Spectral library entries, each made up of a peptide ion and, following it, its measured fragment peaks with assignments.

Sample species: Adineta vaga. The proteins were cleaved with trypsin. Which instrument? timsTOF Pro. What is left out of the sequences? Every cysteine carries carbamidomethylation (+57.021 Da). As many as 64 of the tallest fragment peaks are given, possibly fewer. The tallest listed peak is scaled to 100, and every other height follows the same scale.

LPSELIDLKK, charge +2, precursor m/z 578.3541
230.114 -- 2 | 257.141 -- 1 | 261.095 -- 2 | 270.181 -- 1 <a3> | 280.166 -- 1 <b3-H2O> | 286.142 -- 1 | 314.133 -- 3 <int(PSE)> | 315.120 -- 2 |
330.166 -- 5 <int(SEL)> | 342.201 -- 2 <int(LID)> | 357.216 -- 2 <int(DLK)> | 388.293 -- 11 <y3> | 399.226 -- 4 <a4> | 400.268 -- 3 | 421.324 -- 2 | 427.218 -- 4 <b4> |
453.230 -- 2 | 457.765 -- 2 | 471.242 -- 6 <int(ELID)> | 496.242 -- 2 | 496.806 -- 2 | 498.268 -- 1 | 503.324 -- 5 <y4> | 512.809 -- 4 <y9-H2O++> |
540.302 -- 8 <b5> | 558.278 -- 9 | 560.350 -- 1 | 583.381 -- 2 | 592.313 -- 2 | 609.331 -- 1 | 616.403 -- 12 <y5> | 625.382 -- 3 |
632.393 -- 1 | 637.311 -- 3 | 637.343 -- 2 | 653.413 -- 2 | 654.355 -- 2 | 654.394 -- 2 | 655.334 -- 23 <int(PSELID)> | 671.363 -- 2 |
711.482 -- 2 <y6-H2O> | 729.488 -- 18 <y6> | 750.414 -- 2 <b7-H2O> | 766.381 -- 1 | 768.406 -- 12 <b7> | 770.437 -- 3 | 789.440 -- 2 | 792.392 -- 2 |
814.481 -- 6 | 840.522 -- 2 <y7-H2O> | 858.528 -- 15 <y7> | 879.465 -- 2 | 881.474 -- 2 | 895.449 -- 3 | 914.518 -- 4 | 927.555 -- 6 <y8-H2O> |
945.565 -- 44 <y8> | 955.537 -- 5 | 1006.484 -- 2 | 1025.599 -- 2 <y9-NH3> | 1042.558 -- 2 | 1042.617 -- 100 <y9> | 1070.632 -- 1 | 1155.698 -- 22 <prec>
Confidence in the match: 99%

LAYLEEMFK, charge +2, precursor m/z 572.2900
249.154 -- 6 | 288.200 -- 10 | 294.179 -- 6 <y2> | 295.180 -- 9 | 326.182 -- 7 | 372.177 -- 12 <int(LEE)> | 378.153 -- 8 | 390.135 -- 13 <int(EEM)> |
425.224 -- 11 <y3> | 440.729 -- 6 | 458.769 -- 7 | 463.723 -- 6 | 480.863 -- 6 | 488.258 -- 6 | 503.215 -- 9 <int(LEEM)> | 508.713 -- 10 |
512.264 -- 9 | 520.730 -- 6 | 523.275 -- 6 | 535.247 -- 36 | 549.282 -- 7 | 554.263 -- 23 <y4> | 563.005 -- 6 | 563.234 -- 8 |
585.302 -- 6 | 590.281 -- 24 | 593.303 -- 8 | 594.314 -- 9 | 601.262 -- 6 | 606.278 -- 10 | 607.285 -- 11 | 622.297 -- 8 |
623.258 -- 7 | 648.265 -- 7 | 665.296 -- 16 <y5-H2O> | 668.310 -- 7 | 683.306 -- 62 <y5> | 691.342 -- 7 | 706.386 -- 27 | 708.324 -- 12 |
737.328 -- 18 | 769.453 -- 9 | 779.389 -- 6 | 785.388 -- 9 | 796.390 -- 100 <y6> | 804.418 -- 13 | 819.470 -- 14 | 856.416 -- 16 |
880.455 -- 6 | 884.398 -- 12 | 895.425 -- 7 | 901.521 -- 32 | 917.530 -- 7 | 959.453 -- 85 <y7> | 993.484 -- 9 | 1005.517 -- 18 |
1029.581 -- 10 | 1030.494 -- 37 <y8> | 1032.496 -- 25 | 1052.517 -- 14 | 1099.490 -- 11 | 1125.477 -- 11 | 1143.607 -- 35 | 1144.512 -- 27
Confidence in the match: 99%

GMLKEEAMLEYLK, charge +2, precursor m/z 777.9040
242.189 -- 1 <y2-H2O> | 260.198 -- 2 <y2> | 260.205 -- 2 | 316.166 -- 1 | 371.227 -- 1 <int(LKE)> | 406.200 -- 2 <int(LEY)> | 423.264 -- 5 <y3> | 552.303 -- 4 <y4> |
559.293 -- 3 <b5> | 589.259 -- 1 | 627.329 -- 5 <y10++> | 628.344 -- 1 | 665.391 -- 4 <y5> | 670.863 -- 4 | 671.365 -- 4 | 683.870 -- 6 <y11++> |
688.339 -- 3 <b6> | 759.372 -- 6 <b7> | 796.429 -- 5 <y6> | 812.393 -- 1 | 866.360 -- 1 | 867.466 -- 4 <y7> | 890.415 -- 4 <b8> | 978.488 -- 1 <y8-H2O> |
996.512 -- 7 <y8> | 1003.508 -- 4 <b9> | 1125.545 -- 15 <y9> | 1132.543 -- 5 <b10> | 1253.643 -- 2 <y10> | 1253.648 -- 11 | 1295.607 -- 2 <b11> | 1315.695 -- 3 |
1376.727 -- 1 | 1497.770 -- 4 <y12> | 1520.760 -- 3 | 1536.793 -- 9 | 1537.778 -- 3 | 1554.717 -- 2 | 1554.796 -- 100 <prec> | 3886.803 -- 1 |
3892.729 -- 2 | 4671.080 -- 1 | 4677.606 -- 1
Confidence in the match: 99%

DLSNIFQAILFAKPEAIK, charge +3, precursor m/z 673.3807
276.130 -- 9 | 276.140 -- 7 | 298.144 -- 14 <b3-H2O> | 315.170 -- 8 | 316.153 -- 8 <b3> | 316.165 -- 9 | 347.172 -- 32 <int(FQA)> | 384.188 -- 9 |
385.173 -- 9 | 389.217 -- 13 <int(IFQ)> | 412.188 -- 13 <b4-H2O> | 413.168 -- 13 <b4-NH3> | 430.194 -- 15 <b4> | 446.215 -- 13 | 460.257 -- 30 <int(IFQA)> | 462.221 -- 8 |
462.237 -- 8 <int(SNIF)> | 504.242 -- 7 | 539.320 -- 10 <y5-H2O> | 543.284 -- 21 <b5> | 556.263 -- 10 | 557.327 -- 72 <y5> | 573.271 -- 8 | 574.299 -- 18 |
601.382 -- 9 | 619.316 -- 8 | 627.364 -- 7 | 644.301 -- 7 | 644.380 -- 11 | 661.331 -- 10 | 664.901 -- 27 <y12++> | 670.351 -- 18 |
685.419 -- 32 <y6> | 743.925 -- 10 | 756.464 -- 46 <y7> | 757.423 -- 28 | 774.411 -- 13 | 785.397 -- 15 | 786.471 -- 7 <y14-NH3++> | 800.480 -- 12 |
822.461 -- 8 | 857.982 -- 13 | 867.473 -- 9 | 869.474 -- 8 | 870.512 -- 7 | 871.484 -- 8 | 871.521 -- 9 | 887.008 -- 10 <y16-NH3++> |
903.528 -- 78 <y8> | 1016.617 -- 86 <y9> | 1063.528 -- 9 | 1129.699 -- 15 <y10> | 1129.703 -- 29 | 1200.736 -- 67 <y11> | 1311.771 -- 43 <y12-NH3> | 1347.743 -- 12 |
1439.823 -- 24 | 1475.868 -- 100 <y13> | 1588.950 -- 43 <y14> | 1702.980 -- 33 <y15> | 1773.005 -- 21 <y16-NH3> | 1790.021 -- 77 <y16> | 1913.074 -- 26 | 2918.652 -- 10
Confidence in the match: 99%

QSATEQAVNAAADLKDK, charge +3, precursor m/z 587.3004
284.122 -- 13 | 371.157 -- 13 <b4-NH3> | 383.193 -- 15 | 390.232 -- 18 <y3> | 452.241 -- 12 | 456.209 -- 14 | 464.240 -- 13 | 503.321 -- 20 <y4> |
513.199 -- 11 | 517.232 -- 32 <b5> | 543.271 -- 17 | 561.283 -- 23 | 575.307 -- 20 | 581.640 -- 13 | 605.303 -- 16 | 618.347 -- 25 <y5> |
625.318 -- 31 | 627.276 -- 34 <b6-H2O> | 631.270 -- 13 | 632.277 -- 15 | 645.281 -- 16 <b6> | 657.358 -- 22 | 661.262 -- 23 | 668.341 -- 14 |
681.285 -- 30 | 689.384 -- 85 <y6> | 695.865 -- 32 | 698.308 -- 66 <b7-H2O> | 699.289 -- 12 <b7-NH3> | 716.323 -- 43 <b7> | 737.392 -- 26 <y14++> | 745.897 -- 12 |
760.420 -- 67 <y7> | 768.399 -- 11 | 786.402 -- 37 | 797.384 -- 12 <b8-H2O> | 800.387 -- 31 | 813.390 -- 13 | 816.399 -- 12 | 831.456 -- 45 <y8> |
858.374 -- 20 | 890.456 -- 12 | 912.454 -- 12 | 916.503 -- 12 | 928.476 -- 22 <y9-NH3> | 945.486 -- 22 | 945.500 -- 100 <y9> | 1026.546 -- 19 <y10-H2O> |
1027.484 -- 12 | 1027.492 -- 15 | 1044.565 -- 25 <y10> | 1138.494 -- 13 | 1173.658 -- 65 | 1226.639 -- 22 <y12-NH3> | 1250.654 -- 14 | 1354.676 -- 14 |
1372.713 -- 22 <y13> | 1455.729 -- 22 <y14-H2O> | 1489.773 -- 29 | 1537.776 -- 20 | 1762.882 -- 54 | 4114.728 -- 39 | 4789.429 -- 18 | 5000.000 -- 25
Confidence in the match: 99%

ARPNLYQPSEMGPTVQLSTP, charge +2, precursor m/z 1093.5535
380.179 -- 3 | 412.215 -- 2 | 545.294 -- 7 <y5> | 552.327 -- 4 <b5> | 596.337 -- 2 | 614.294 -- 3 | 697.848 -- 2 | 715.388 -- 7 <b6> |
761.861 -- 2 | 784.414 -- 2 | 799.388 -- 2 | 806.407 -- 2 | 812.402 -- 3 <b15-H2O++> | 821.408 -- 2 <b15++> | 821.908 -- 3 <b15++ M+1> | 823.407 -- 2 |
843.447 -- 26 <b7> | 849.913 -- 2 | 899.486 -- 2 <y9> | 900.476 -- 2 | 927.424 -- 2 | 928.481 -- 3 | 1021.515 -- 2 | 1040.530 -- 2 |
1084.582 -- 3 | 1095.515 -- 5 | 1096.567 -- 3 | 1109.551 -- 4 | 1157.567 -- 3 | 1287.615 -- 3 <b11> | 1343.657 -- 2 <y13> | 1344.650 -- 4 <b12> |
1524.715 -- 3 | 1542.740 -- 4 <b14> | 1623.792 -- 7 <b15-H2O> | 1658.828 -- 4 | 1751.843 -- 4 <b16-H2O> | 1769.866 -- 16 <b16> | 1845.889 -- 3 | 1864.928 -- 4 <b17-H2O> |
1882.953 -- 30 <b17> | 1910.884 -- 5 | 1910.897 -- 5 | 1951.961 -- 11 <b18-H2O> | 1959.959 -- 2 | 1969.970 -- 13 <b18> | 2007.992 -- 3 | 2024.010 -- 4 |
2034.996 -- 12 | 2053.015 -- 52 <b19-H2O> | 2071.030 -- 34 <b19> | 2150.078 -- 15 | 2150.963 -- 2 | 2168.080 -- 7 | 2171.023 -- 9 | 2185.088 -- 100 |
2187.395 -- 2 | 2187.929 -- 10 | 2194.155 -- 2 | 2198.142 -- 25 | 2212.136 -- 3 | 2226.124 -- 2 | 4089.052 -- 2 | 5000.000 -- 5
Confidence in the match: 99%